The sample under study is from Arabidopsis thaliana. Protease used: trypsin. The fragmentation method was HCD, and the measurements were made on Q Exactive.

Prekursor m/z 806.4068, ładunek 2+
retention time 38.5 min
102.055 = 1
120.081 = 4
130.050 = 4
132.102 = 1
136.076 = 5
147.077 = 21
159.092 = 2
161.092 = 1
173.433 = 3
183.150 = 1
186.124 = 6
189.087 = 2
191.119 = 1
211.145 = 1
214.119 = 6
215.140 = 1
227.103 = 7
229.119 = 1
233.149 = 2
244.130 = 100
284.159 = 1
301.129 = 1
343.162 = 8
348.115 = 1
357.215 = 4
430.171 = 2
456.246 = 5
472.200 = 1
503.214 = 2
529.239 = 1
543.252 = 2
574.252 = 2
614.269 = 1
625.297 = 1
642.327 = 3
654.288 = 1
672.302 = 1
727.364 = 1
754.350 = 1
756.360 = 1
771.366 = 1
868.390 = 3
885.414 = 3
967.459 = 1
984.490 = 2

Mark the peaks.
244.130 y2; 147.077 y1; 343.162 b3; 227.103 y2-NH3; 214.119 b2; 186.124 a2; 456.246 b4; 130.050 y1-NH3; 357.215 y3; 642.327 b5; 885.414 b7; 868.390 b7-NH3; 159.092 imm. W; 430.171 int WNE; 229.119 int VE; 211.145 int LP; 183.150 int LP-CO; 625.297 b5-NH3; 967.459 b8-NH3; 301.129 int WN; 529.239 int WNEV; 102.055 imm. E

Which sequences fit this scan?
  NVELWNEVEAALPQ: 99%

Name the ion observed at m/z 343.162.
The signal at m/z 343.162 corresponds to b3, namely the first 3 residues (NVE), charge 1+.

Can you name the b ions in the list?
b2, b3, b4, b5 and b7.

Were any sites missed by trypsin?
No, none.

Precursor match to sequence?
Calc. m/z 806.4043, error +3.1 ppm.